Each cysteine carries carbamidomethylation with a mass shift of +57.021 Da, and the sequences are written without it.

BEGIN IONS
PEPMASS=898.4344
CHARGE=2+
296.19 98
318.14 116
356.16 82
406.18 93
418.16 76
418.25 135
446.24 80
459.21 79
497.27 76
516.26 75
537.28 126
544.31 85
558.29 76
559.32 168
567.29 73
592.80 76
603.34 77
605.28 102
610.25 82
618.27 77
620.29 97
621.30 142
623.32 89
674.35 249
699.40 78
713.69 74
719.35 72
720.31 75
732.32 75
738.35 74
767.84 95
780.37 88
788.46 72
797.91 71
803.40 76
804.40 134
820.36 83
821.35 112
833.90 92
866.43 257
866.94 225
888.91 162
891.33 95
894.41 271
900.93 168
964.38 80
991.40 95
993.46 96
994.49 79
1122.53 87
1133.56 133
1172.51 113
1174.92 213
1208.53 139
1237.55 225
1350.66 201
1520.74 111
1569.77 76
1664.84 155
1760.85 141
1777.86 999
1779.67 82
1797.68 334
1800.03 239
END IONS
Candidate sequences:
#1 M(ox)KGLIDEVNQDFTNR - 99%
PTMs: oxidation on M1; Theoretical neutral mass: 1794.8570 Da; Intensity explained: 20%; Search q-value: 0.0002; Protein's organism: Homo sapiens; Neutral mass: 1794.854 Da; Order taken from the database: M1-K2, G3-L4, Q10-D11, F12-R15
Marked peaks: y4+ at 537.28, y6+ at 780.37, y7+ at 894.41, y8+ at 993.46, y9+ at 1122.53, y10+ at 1237.55, y13+ at 1520.74, b4+ at 446.24, b5+ at 559.32, b6+ at 674.35, b7+ at 803.40, b11-H2O++ at 621.30

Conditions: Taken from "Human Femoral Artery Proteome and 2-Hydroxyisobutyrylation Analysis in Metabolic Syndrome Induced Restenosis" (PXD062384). This one is from Homo sapiens. Digest: trypsin. Which instrument? timsTOF Pro. Charge deconvolution was applied to those fragments whose charge was readable.